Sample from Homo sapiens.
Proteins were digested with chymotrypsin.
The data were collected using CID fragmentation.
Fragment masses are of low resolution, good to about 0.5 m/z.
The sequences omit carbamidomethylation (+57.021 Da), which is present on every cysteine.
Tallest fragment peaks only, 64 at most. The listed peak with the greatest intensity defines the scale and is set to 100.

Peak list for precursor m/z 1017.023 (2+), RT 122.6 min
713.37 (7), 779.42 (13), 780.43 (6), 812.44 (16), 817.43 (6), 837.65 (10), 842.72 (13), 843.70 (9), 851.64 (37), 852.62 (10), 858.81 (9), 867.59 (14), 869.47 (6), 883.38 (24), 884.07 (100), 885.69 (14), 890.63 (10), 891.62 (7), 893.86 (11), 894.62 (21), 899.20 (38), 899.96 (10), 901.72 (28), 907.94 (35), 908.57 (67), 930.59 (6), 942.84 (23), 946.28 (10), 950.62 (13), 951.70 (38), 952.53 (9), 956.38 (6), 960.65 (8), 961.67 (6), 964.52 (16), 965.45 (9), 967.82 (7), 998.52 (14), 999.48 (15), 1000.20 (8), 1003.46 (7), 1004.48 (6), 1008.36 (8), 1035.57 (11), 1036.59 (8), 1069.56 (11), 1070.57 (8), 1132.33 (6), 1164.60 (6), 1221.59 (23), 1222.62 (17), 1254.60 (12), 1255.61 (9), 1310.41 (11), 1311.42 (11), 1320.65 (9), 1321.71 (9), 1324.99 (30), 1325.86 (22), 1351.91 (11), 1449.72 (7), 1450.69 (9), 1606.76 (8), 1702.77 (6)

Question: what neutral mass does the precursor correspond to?
2032.031 Da. Working: subtract the proton mass 1.00728 from the m/z, then multiply by 2.

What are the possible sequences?
LWQGVEVGEAGQGKDFISL
Reliability: 99%

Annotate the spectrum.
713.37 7 b6
779.42 13 y7
780.43 6 y7 iso1
812.44 16 b7
817.43 6 ?
837.65 10 ?
842.72 13 ?
843.70 9 ?
851.64 37 b16++
852.62 10 ?
858.81 9 ?
867.59 14 y17++
869.47 6 b8
883.38 24 ?
884.07 100 ?
885.69 14 ?
890.63 10 ?
891.62 7 ?
893.86 11 ?
894.62 21 ?
899.20 38 ?
899.96 10 ?
901.72 28 ?
907.94 35 b17++
908.57 67 ?
930.59 6 ?
942.84 23 ?
946.28 10 ?
950.62 13 ?
951.70 38 b18++ or y18-H2O++
952.53 9 ?
956.38 6 ?
960.65 8 y18++
961.67 6 ?
964.52 16 y9
965.45 9 y9 iso1
967.82 7 ?
998.52 14 b9
999.48 15 ?
1000.20 8 ?
1003.46 7 ?
1004.48 6 ?
1008.36 8 ?
1035.57 11 y10
1036.59 8 y10 iso1
1069.56 11 b10
1070.57 8 b10 iso1
1132.33 6 ?
1164.60 6 y11
1221.59 23 y12
1222.62 17 y12 iso1
1254.60 12 b12
1255.61 9 b12 iso1
1310.41 11 ?
1311.42 11 ?
1320.65 9 y13
1321.71 9 y13 iso1
1324.99 30 ?
1325.86 22 ?
1351.91 11 ?
1449.72 7 y14
1450.69 9 ?
1606.76 8 ?
1702.77 6 ?

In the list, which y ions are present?
y7, y9, y10, y11, y12, y13, y14, y17 and y18.